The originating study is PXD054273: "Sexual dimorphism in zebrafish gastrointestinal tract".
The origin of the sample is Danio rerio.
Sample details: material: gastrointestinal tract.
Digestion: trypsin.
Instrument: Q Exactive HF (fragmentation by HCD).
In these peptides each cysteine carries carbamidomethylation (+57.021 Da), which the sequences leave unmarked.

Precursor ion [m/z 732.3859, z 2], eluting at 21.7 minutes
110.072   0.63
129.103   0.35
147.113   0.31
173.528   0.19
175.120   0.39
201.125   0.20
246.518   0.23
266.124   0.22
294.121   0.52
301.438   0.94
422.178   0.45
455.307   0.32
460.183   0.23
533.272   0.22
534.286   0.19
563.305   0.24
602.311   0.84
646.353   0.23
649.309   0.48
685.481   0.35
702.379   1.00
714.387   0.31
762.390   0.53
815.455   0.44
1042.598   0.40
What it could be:
- (+27.99)-GAHQNIIPASTGAAK - very weak, 35%
Peak labels: 110.07 imm. H; 129.10 y1-H2O; 147.11 y1; 201.13 y2-NH3; 266.12 a3; 294.12 b3; 422.18 b4; 534.29 y6; 649.31 b6; 702.38 y8; 762.39 b7; 815.46 y9; 1042.60 y11